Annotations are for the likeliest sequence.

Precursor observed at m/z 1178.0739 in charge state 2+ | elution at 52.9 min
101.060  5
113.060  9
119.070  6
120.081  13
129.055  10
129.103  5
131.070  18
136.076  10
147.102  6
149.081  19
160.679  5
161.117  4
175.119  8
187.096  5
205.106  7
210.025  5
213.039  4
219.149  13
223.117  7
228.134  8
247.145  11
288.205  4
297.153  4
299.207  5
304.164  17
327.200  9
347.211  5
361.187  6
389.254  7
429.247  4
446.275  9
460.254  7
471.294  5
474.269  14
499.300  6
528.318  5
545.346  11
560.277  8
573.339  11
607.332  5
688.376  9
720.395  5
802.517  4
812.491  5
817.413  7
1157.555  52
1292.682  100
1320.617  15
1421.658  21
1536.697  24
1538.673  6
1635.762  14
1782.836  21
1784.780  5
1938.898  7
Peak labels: imm(F) (120.08) | imm(Y) (136.08) | y1 (175.12) | a2 (219.15) | int GLG (228.13) | b2 (247.15) | b3 (304.16) | int VGLG (327.20) | a5 (446.28) | b5 (474.27) | a6 (545.35) | y4 (560.28) | b6 (573.34) | y5 (688.38) | b7 (720.40) | y6 (817.41) | y9 (1157.56) | y10 (1320.62) | y11 (1421.66) | y12 (1536.70) | y13 (1635.76) | y14 (1782.84) | y16 (1938.90)
Leading candidate: FVGLGVFVDTYPNEEKQQER
ID confidence: 90%
PTMs: none
Cleavages seen: 14 of 19
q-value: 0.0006
Source protein: VIP36-like protein (LMAN2L, Q9H0V9)
Position in protein: 151-170
Taxon: Homo sapiens
Observed mass: 2354.133 Da
Residues whose order the peaks leave open: F1-V2, P12-E14, Q17-E19

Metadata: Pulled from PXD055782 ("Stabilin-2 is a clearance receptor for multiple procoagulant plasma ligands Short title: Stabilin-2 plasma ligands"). The sample derives from Homo sapiens. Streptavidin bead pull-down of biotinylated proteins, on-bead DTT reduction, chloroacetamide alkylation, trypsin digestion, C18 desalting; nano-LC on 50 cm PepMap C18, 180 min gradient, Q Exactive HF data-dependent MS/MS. The sample: material: cultured cells incubated with human plasma; treatment: human plasma and biotin (TurboID proximity labeling); extract: streptavidin pull-down of biotinylated proteins. Digestion: trypsin. The technique used to fragment the peptides was HCD.